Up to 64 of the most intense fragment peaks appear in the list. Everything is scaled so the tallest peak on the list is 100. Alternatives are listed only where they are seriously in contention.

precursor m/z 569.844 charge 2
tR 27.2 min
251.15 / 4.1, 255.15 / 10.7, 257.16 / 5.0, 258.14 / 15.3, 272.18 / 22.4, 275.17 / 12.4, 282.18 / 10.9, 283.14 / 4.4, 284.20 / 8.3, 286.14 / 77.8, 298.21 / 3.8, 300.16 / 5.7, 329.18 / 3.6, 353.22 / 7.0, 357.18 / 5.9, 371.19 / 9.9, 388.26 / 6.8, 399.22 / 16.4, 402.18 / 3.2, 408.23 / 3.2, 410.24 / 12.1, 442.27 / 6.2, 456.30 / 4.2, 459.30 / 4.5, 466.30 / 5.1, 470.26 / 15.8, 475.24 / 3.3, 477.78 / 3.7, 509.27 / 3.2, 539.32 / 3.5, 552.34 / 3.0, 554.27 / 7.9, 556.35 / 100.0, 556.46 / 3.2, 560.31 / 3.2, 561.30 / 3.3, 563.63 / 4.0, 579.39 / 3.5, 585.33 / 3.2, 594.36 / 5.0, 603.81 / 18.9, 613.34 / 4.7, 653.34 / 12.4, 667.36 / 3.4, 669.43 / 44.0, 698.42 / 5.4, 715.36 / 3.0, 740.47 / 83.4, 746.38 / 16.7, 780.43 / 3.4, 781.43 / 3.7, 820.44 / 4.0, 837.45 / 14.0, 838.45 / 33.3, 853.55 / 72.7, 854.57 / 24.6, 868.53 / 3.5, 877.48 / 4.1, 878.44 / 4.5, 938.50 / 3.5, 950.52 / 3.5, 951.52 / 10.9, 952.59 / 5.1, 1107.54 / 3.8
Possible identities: {"DAVLALPALQK": "near certain, 99%"}
PTMs: none | Elemental formula: C52H91N13O15 | Theoretical neutral mass: 1137.6758 Da | Backbone bonds with an ion: 7 of 10 | Source protein: Glutathione S-transferase family protein (HNV28_31510, A0A7Y4MU38) | Location: 190-200 | Organism: Myxococcus xanthus | Precursor neutral mass: 1137.673 Da
Marked peaks:
257.16: y2-H2O
258.14: a3
275.17: y2
282.18: internal ALP
284.20: internal AVL
286.14: b3
298.21: internal LAL
353.22: internal ALPA
388.26: y3
399.22: b4
410.24: internal PALQ
442.27: y4-NH3
459.30: y4
470.26: b5
539.32: y5-NH3
556.35: y5
669.43: y6
740.47: y7
853.55: y8

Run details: The sample material stems from Myxococcus xanthus. The sample: material: cells; treatment: biotin 100 µM and cephalexin 35 µg/ml; time: 4 h; medium: 1% CTT liquid medium; extract: streptavidin enrichment of biotinylated proteins, on-bead tryptic digest. Protein cleavage by trypsin. Data were collected with HCD fragmentation on Orbitrap Exploris 480.